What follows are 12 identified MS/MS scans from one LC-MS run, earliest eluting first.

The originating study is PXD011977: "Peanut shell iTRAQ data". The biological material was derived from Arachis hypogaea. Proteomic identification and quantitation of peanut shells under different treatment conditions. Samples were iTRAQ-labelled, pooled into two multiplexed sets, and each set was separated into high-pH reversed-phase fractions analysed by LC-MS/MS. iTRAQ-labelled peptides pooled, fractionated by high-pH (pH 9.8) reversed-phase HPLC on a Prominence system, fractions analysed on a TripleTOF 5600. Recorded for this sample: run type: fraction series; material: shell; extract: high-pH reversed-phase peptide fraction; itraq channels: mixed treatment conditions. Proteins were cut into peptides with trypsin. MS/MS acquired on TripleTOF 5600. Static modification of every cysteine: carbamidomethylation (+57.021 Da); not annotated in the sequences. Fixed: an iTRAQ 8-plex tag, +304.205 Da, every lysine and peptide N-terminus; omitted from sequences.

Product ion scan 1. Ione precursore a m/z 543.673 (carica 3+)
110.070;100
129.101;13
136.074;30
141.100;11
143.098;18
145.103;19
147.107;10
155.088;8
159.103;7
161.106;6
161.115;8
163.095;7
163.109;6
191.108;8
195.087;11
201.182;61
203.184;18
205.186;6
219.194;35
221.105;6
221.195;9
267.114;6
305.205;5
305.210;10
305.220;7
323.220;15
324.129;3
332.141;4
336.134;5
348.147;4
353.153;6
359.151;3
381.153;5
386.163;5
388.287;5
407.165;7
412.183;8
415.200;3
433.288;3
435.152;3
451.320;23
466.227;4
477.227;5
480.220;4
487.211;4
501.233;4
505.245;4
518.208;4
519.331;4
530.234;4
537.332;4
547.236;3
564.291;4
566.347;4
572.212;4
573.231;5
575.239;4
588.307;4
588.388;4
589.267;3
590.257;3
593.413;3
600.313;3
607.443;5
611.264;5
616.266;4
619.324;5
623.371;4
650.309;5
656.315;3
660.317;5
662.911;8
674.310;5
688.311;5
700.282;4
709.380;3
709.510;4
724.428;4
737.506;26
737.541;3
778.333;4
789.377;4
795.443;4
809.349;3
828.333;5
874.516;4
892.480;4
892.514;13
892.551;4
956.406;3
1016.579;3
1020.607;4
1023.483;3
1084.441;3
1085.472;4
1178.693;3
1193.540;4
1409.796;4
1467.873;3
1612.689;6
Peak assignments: 451.320 y1+ +K; 566.347 y2+ +D; 623.371 y3+ +G; 724.428 y4+ +T; 795.443 y5+ +A; 892.514 y6+ +P; 737.506 b1+ +K; 1178.693 b6+; 709.510 a1+
Top hit: KPATGDK - 90%
Modifications: only the fixed ones
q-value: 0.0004
Taxon: Arachis hypogaea
Neutral mass: 1627.997 Da

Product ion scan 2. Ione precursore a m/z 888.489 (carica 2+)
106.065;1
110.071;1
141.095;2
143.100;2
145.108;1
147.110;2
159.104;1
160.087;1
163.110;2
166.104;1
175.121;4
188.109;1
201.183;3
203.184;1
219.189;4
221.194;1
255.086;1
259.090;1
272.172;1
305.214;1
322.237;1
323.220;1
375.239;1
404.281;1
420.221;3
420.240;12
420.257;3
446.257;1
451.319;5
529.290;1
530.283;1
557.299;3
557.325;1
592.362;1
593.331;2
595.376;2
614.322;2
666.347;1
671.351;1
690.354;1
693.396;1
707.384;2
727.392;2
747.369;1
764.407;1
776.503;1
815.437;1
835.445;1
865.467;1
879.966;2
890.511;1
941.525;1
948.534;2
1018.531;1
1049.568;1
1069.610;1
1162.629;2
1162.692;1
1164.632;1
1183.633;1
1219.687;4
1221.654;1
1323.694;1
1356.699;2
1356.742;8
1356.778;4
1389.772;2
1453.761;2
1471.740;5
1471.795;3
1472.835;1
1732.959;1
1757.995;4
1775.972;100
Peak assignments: 175.121 y1+ +R; 375.239 y3+ +SI; 593.331 y5+ +FA; 707.384 y6+ +N; 835.445 y7+ +Q; 948.534 y8+ +L; 1049.568 y9+ +T; 1219.687 y11+ +GL; 1356.742 y12+ +H; 420.240 b1+ +D; 557.299 b2+ +H; 614.322 b3+ +G; 727.392 b4+ +L; 941.525 b6+ +TL; 1069.610 b7+ +Q; 1183.633 b8+ +N; 690.354 y6-NH3+; 1471.740 b11-NH3+; 879.966 precursor-NH3++; 1775.972 precursor+; 110.071 imm H; 305.214 intact tag
Top hit: DHGLTLQNFASIR - 99%
Modifications: only the fixed ones
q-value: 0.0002
Neutral mass: 1774.963 Da

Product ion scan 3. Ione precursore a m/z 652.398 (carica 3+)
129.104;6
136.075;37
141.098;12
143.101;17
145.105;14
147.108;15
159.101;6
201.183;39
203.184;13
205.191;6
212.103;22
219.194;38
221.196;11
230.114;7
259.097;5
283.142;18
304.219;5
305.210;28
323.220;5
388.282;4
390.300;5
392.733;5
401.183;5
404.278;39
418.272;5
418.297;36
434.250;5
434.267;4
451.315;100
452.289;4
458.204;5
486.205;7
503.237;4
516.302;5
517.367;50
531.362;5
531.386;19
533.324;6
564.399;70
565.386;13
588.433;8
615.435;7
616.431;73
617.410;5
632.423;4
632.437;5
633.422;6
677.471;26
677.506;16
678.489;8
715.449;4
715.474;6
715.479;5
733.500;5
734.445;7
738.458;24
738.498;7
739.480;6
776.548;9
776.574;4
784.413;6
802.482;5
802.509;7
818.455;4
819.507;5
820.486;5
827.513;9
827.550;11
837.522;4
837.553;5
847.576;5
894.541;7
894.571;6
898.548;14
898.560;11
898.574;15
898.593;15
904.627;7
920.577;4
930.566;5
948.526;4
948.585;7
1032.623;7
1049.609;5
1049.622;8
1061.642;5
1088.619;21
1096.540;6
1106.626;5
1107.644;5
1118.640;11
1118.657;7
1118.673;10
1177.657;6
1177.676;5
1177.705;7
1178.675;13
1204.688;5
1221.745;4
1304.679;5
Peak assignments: 451.315 y1+ +K; 564.399 y2+ +L; 738.458 y4+ +SS; 837.522 y5+ +V; 894.571 y6+ +G; 404.278 b1+ +V; 517.367 b2+ +I; 616.431 b3+ +V; 827.513 b5+ +PN; 898.560 b6+ +A; 1061.642 b7+ +Y; 1118.657 b8+ +G; 633.422 y3-H2O+; 819.507 y5-H2O+; 588.433 a3+; 136.075 imm Y; 305.210 intact tag
Top hit: VIVPNAYGVSSLK - 99%
Modifications: only the fixed ones
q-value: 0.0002
Neutral mass: 1954.172 Da
Likely also present: ILTTSQTGAVIIK (3+), giving 632.423 b3+; 776.548 y4+; 1049.609 b7+; 1106.626 b8+

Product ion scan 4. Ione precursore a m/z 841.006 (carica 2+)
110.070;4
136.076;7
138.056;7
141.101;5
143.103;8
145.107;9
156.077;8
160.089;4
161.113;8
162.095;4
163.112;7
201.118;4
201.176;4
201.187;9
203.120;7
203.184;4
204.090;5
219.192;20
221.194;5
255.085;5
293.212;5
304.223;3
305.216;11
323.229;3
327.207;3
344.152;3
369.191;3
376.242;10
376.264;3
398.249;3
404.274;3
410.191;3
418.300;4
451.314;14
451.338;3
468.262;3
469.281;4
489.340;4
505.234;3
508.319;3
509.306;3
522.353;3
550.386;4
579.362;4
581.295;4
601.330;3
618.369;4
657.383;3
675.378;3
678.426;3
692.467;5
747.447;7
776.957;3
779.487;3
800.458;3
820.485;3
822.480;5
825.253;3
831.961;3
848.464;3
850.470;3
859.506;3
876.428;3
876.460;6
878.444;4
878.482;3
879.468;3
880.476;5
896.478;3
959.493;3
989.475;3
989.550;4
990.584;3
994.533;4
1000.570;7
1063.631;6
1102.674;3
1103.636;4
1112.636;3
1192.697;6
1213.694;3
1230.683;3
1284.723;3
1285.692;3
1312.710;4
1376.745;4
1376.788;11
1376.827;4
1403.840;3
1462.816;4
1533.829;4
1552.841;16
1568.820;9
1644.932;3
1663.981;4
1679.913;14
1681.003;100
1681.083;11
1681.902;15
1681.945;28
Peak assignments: 451.314 y1+ +K; 692.467 y3+ +LQ; 1063.631 y6+ +EEL; 489.340 b2+ +AL; 618.369 b3+ +E; 876.460 b5+ +EE; 989.550 b6+ +L; 1230.683 b8+ +LQ; 848.464 a5+; 1681.003 precursor+
Top hit: ALEEELLQK - 90%
Modifications: only the fixed ones
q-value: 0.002
Taxon: Arachis hypogaea
Neutral mass: 1679.997 Da

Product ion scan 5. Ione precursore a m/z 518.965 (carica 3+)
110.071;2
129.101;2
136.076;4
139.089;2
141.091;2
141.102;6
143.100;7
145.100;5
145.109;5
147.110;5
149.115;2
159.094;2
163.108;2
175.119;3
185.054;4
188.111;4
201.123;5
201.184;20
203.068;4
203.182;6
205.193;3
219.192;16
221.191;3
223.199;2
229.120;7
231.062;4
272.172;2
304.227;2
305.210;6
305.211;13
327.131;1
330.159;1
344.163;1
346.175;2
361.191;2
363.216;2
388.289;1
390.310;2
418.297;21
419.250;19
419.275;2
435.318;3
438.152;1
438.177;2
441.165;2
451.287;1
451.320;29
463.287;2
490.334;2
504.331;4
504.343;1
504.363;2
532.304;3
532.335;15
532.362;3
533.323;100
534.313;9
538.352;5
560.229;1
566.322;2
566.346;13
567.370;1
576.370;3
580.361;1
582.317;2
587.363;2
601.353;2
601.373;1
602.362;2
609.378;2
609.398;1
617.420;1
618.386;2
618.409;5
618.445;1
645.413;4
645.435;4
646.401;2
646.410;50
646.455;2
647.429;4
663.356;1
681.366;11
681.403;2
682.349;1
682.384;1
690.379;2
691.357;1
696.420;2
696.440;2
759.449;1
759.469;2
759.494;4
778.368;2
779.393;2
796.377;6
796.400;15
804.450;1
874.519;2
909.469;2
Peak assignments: 451.320 y1+ +K; 566.346 y2+ +D; 681.366 y3+ +D; 796.400 y4+ +D; 909.469 y5+ +L; 418.297 b1+ +L; 533.323 b2+ +D; 646.410 b3+ +L; 759.494 b4+ +L; 874.519 b5+ +D; 663.356 y3-H2O+; 618.409 a3+; 201.123 int(DL-CO); 203.068 int(DD-CO); 229.120 int(DL); 231.062 int(DD); 305.211 intact tag
Top hit: LDLLDDDK - 99%
Modifications: only the fixed ones
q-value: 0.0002
Taxon: Arachis hypogaea
Neutral mass: 1553.873 Da

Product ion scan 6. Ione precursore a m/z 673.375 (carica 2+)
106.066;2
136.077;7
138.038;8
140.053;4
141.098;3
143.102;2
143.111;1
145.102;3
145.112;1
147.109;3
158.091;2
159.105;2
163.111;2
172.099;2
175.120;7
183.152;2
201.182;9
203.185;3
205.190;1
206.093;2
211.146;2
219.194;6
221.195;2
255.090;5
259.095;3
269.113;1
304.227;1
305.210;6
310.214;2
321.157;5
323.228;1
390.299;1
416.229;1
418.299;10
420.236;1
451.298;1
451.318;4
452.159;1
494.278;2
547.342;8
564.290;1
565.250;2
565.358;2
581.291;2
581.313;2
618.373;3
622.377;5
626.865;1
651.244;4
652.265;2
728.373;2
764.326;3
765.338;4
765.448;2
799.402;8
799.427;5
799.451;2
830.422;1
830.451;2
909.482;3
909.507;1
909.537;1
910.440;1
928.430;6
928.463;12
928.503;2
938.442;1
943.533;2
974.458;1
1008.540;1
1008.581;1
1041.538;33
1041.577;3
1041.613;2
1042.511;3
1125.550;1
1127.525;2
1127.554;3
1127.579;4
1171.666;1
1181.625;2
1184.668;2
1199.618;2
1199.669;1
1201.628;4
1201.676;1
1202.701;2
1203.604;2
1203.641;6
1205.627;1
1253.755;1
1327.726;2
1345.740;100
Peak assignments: 175.120 y1+ +R; 494.278 y4+ +GVY; 581.313 y5+ +S; 728.373 y6+ +F; 799.402 y7+ +A; 928.463 y8+ +E; 418.299 b1+ +L; 547.342 b2+ +E; 618.373 b3+ +A; 765.448 b4+ +F; 909.507 b6+ +SG; 1008.581 b7+ +V; 158.091 y1-NH3+; 321.157 y2-NH3+; 564.290 y5-NH3+; 910.440 y8-H2O+; 390.299 a1+; 136.077 imm Y
Top hit: LEAFSGVYR - 99%
Modifications: only the fixed ones
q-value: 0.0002
Neutral mass: 1344.735 Da

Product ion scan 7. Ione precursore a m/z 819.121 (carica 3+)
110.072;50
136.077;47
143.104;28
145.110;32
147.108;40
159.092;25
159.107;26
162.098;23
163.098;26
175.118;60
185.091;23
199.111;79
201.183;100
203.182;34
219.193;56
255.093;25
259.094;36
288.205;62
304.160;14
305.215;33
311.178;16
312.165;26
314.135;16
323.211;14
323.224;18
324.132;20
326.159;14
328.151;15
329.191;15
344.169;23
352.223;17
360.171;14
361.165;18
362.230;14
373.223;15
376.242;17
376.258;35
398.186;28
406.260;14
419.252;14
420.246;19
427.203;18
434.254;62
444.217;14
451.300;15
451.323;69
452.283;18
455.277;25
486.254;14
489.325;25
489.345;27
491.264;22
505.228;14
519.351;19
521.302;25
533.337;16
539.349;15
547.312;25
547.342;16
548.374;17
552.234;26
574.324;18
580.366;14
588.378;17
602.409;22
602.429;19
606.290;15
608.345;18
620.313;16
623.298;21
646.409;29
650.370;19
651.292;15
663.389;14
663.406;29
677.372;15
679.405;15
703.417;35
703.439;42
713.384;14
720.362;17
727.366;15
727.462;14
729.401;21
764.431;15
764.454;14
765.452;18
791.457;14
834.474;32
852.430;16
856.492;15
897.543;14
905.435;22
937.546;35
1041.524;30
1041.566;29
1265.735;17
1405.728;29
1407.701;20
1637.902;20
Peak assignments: 175.118 y1+ +R; 288.205 y2+ +L; 1405.728 y12+; 434.254 b1+ +E; 547.342 b2+ +L; 646.409 b3+ +V; 703.439 b4+ +G; 937.546 b6+ +PH; 1265.735 b9+ +LSQ; 406.260 a1+; 519.351 a2+; 110.072 imm H; 305.215 intact tag
Top hit: ELVGPHLSQNLEFNLGDLR - 99%
Modifications: only the fixed ones
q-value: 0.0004
Neutral mass: 2454.341 Da

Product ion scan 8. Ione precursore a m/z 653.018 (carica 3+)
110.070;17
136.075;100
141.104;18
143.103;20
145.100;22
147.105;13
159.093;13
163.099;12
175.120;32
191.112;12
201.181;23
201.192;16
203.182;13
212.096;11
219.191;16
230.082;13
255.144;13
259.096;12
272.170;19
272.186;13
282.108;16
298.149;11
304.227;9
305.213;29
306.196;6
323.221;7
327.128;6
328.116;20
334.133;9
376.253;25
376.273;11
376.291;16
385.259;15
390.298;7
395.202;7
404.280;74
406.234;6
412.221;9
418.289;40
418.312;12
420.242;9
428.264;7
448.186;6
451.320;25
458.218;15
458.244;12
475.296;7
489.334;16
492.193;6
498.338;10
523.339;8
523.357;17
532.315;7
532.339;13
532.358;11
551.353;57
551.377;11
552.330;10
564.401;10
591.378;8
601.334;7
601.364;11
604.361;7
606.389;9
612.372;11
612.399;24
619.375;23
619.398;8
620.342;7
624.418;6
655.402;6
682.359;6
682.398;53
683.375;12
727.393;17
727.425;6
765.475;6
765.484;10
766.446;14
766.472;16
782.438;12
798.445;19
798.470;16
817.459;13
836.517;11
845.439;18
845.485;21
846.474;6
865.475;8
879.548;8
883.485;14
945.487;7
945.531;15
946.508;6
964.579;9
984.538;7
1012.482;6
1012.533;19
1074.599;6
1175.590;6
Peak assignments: 175.120 y1+ +R; 272.170 y2+ +P; 385.259 y3+ +L; 498.338 y4+ +I; 612.372 y5+ +N; 798.445 y7+ +AD; 945.531 y8+ +F; 1175.590 y10+ +TE; 418.289 b1+ +I; 532.339 b2+ +N; 619.375 b3+ +S; 782.438 b4+ +Y; 883.485 b5+ +T; 1012.533 b6+ +E; 255.144 y2-NH3+; 601.364 b3-H2O+; 865.475 b5-H2O+; 390.298 a1+; 591.378 a3+; 448.186 int(FADN); 136.075 imm Y; 305.213 intact tag
Top hit: INSYTEFADNILPR - 99%
Modifications: only the fixed ones
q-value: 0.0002
Taxon: Arachis hypogaea
Neutral mass: 1956.032 Da

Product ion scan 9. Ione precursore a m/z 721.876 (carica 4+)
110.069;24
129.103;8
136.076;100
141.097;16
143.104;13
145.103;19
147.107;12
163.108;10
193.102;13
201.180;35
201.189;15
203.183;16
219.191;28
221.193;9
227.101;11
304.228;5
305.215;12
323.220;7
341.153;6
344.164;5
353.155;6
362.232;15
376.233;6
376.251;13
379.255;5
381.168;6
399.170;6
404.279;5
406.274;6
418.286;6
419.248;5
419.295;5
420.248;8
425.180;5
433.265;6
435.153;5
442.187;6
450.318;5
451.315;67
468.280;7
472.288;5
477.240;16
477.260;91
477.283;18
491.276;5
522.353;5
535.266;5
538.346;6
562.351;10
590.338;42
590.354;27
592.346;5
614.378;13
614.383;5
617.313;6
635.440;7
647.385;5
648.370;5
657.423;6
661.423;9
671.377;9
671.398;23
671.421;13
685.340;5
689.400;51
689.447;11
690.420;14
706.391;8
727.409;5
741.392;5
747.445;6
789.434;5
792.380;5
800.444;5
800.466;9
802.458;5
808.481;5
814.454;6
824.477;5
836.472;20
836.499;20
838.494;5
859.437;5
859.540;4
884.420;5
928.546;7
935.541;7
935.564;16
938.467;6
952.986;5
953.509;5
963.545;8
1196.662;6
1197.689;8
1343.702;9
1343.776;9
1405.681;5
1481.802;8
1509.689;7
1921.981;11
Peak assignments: 451.315 y1+ +K; 614.383 y2+ +Y; 671.398 y3+ +G; 800.444 y4+ +E; 362.232 b1+ +G; 477.260 b2+ +D; 590.338 b3+ +L; 689.400 b4+ +V; 836.472 b5+ +F; 935.541 b6+ +V; 1196.662 b8+ +FN; 1343.702 b9+ +F; 789.434 b11++ +HP; 1921.981 b14+ +ENT; 952.986 b14-NH3++; 562.351 a3+; 808.481 a5+; 110.069 imm H; 136.076 imm Y
Top hit: GDLVFVFNFHPENTYEGYK - 99%
Modifications: only the fixed ones
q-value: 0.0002
Taxon: Arachis hypogaea
Neutral mass: 2883.475 Da

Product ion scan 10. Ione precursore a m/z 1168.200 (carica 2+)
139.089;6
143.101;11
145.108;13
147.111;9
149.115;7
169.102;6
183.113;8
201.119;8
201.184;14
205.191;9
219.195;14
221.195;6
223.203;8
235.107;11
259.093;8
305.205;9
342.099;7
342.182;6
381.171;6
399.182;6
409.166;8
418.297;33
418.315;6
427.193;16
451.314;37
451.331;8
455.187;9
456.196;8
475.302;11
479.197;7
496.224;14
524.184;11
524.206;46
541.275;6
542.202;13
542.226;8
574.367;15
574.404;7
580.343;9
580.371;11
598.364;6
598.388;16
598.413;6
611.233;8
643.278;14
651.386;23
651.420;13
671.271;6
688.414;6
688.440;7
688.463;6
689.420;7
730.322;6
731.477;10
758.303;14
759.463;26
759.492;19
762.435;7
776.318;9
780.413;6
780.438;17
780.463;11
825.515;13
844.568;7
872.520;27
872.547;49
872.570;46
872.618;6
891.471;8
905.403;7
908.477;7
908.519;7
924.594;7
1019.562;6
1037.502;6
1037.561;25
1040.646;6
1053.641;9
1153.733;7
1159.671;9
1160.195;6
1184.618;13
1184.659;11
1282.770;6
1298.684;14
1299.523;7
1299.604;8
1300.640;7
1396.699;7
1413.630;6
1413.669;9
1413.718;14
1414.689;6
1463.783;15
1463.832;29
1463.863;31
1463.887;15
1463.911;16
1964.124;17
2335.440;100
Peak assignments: 451.314 y1+ +K; 598.388 y2+ +F; 825.515 y4+ +NI; 924.594 y5+ +V; 1053.641 y6+ +E; 1463.832 y10+; 418.297 b1+ +I; 688.440 b4+ +GVN; 759.463 b5+ +A; 872.547 b6+ +I; 1040.646 b8+ +PA; 1153.733 b9+ +I; 1282.770 b10+ +E; 780.463 y11-NH3++; 731.477 a5+; 1159.671 precursor-NH3++
Top hit: IGVNAIPAIEEVNIFK - 99%
Modifications: only the fixed ones
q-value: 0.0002
Neutral mass: 2334.385 Da

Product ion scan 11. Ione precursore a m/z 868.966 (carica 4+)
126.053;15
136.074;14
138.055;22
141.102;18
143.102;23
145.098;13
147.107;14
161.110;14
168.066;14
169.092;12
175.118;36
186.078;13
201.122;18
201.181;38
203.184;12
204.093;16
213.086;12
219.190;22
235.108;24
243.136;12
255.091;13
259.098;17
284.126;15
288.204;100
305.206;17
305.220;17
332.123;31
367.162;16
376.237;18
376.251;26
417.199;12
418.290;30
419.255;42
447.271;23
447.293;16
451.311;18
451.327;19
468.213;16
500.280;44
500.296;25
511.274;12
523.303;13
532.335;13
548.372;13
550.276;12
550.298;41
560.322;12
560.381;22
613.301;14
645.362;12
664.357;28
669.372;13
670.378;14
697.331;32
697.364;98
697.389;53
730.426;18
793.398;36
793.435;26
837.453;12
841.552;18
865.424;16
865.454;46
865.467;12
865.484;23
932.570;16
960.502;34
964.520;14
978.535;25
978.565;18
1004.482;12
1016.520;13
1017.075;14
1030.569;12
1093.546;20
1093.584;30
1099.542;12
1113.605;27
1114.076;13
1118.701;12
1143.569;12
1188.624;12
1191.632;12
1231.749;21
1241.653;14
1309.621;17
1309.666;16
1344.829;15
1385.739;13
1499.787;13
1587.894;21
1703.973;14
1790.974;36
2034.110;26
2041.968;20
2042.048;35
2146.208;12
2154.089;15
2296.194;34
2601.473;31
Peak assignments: 175.118 y1+ +R; 288.204 y2+ +I; 500.280 y4+ +PD; 932.570 y5+ +K; 1231.749 y7+ +LW; 1344.829 y8+ +I; 730.426 y9++ +D; 1790.974 y12+ +SDE; 960.502 y13++ +E; 2146.208 y15+ +LI; 419.255 b1+ +N; 550.298 b2+ +M; 697.364 b3+ +F; 865.454 b5+ +PA; 978.535 b6+ +I; 1093.584 b7+ +D; 1309.666 b9-H2O+; 669.372 a3+; 837.453 a5+
Top hit: NMFPAIDFSLIESDEDILWKPDIR - 99%
Modifications: only the fixed ones
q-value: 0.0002
Neutral mass: 3471.835 Da

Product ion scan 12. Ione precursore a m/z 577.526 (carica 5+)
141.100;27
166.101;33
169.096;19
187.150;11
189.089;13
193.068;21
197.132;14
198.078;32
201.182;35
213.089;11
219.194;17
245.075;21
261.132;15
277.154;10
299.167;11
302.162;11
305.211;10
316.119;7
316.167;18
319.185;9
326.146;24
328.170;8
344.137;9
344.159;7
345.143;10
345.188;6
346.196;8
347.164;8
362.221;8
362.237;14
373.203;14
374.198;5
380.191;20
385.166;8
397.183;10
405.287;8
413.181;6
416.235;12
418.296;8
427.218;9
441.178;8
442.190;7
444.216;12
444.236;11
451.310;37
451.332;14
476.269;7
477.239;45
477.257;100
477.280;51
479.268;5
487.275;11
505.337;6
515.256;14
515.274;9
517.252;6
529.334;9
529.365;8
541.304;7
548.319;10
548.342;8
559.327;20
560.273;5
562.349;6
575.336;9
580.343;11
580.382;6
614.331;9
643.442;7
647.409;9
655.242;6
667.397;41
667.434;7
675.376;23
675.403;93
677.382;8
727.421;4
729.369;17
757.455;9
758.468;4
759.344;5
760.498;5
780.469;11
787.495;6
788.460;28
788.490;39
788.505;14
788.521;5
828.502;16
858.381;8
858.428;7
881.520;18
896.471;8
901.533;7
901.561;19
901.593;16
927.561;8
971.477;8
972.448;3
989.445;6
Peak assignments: 451.310 y1+ +K; 667.397 y3+ +SE; 780.469 y4+ +L; 881.520 y5+ +T; 362.237 b1+ +G; 477.257 b2+ +D; 675.403 b4+ +VV; 788.490 b5+ +I; 901.561 b6+ +L; 562.349 y2-H2O+; 548.342 a3+; 316.167 int(PAF); 515.256 int(PAFGAA); 305.211 intact tag
Top hit: GDVVILPAFGAAVDEMLTLSEK - 90%
Modifications: only the fixed ones
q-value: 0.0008
Taxon: Arachis hypogaea
Neutral mass: 2882.594 Da